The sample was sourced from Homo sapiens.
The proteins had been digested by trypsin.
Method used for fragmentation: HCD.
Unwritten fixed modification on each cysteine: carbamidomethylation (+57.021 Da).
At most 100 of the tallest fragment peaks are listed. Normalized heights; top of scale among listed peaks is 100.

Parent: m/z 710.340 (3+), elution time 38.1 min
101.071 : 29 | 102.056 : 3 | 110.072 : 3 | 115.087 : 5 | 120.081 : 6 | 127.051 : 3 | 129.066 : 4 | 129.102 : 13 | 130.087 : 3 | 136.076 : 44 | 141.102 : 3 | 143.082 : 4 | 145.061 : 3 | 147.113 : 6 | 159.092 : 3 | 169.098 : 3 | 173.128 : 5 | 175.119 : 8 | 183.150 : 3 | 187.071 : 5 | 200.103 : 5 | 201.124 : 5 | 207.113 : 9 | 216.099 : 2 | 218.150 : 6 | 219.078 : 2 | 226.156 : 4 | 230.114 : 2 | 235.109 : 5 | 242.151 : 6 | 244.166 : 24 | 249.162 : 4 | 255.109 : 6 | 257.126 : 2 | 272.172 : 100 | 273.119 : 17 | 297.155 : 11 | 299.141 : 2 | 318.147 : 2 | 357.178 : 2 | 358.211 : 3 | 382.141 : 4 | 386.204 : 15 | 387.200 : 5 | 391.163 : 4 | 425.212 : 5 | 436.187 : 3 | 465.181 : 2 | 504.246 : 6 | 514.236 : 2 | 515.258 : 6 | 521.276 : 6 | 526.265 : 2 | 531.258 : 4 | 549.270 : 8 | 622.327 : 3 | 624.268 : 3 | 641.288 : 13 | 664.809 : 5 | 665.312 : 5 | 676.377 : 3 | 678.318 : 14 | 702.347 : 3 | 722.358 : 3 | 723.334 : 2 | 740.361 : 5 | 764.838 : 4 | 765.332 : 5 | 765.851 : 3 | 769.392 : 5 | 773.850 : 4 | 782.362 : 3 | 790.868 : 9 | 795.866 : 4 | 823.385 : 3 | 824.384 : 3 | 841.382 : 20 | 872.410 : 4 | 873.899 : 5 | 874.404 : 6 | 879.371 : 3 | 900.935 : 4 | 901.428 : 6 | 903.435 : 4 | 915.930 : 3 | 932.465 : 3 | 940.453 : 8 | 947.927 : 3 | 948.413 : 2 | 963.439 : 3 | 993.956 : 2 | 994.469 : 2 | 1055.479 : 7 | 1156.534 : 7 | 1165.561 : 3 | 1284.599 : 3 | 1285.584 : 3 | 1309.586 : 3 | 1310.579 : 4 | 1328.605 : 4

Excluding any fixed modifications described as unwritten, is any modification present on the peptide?
None to report.

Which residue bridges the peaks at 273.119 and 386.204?
The residue matching the gap of 113.085 is leucine or isoleucine (L/I), residue mass 113.084.

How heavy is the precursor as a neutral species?
Using (m/z − 1.00728) × 3, the mass is 2127.998 Da.

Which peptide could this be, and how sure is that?
GSQLYPAQQTDVYYQDPR
Probability correct: 99%

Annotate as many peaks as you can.
y2 = 272.172 | immonium Y = 136.076 | immonium Q = 101.071 | y6 = 841.382 | b3 = 273.119 | b4 = 386.204 | y5 = 678.318 | internal PAQQTD = 641.288 | internal PAQ = 297.155 | y13^2+ = 790.868 | b5 = 549.270 | y1 = 175.119 | y7 = 940.453 | y9 = 1156.534 | y8 = 1055.479 | b3-18 = 255.109 | a5 = 521.276 | y4 = 515.258 | internal QL = 242.151 | internal PAQQ = 425.212 | internal AQ = 200.103 | y3 = 387.200 | y14^2+ = 872.410 | b5-18 = 531.258 | y10 = 1284.599 | y13-17^2+ = 782.362 | internal PA = 169.098 | a4 = 358.211 | internal PA-28 = 141.102 | y6-18 = 823.385 | b2 = 145.061 | b2-18 = 127.051 | internal PAQQT = 526.265 | internal QQ = 257.126 | internal QT = 230.114 | internal SQ = 216.099

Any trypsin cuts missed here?
There are none.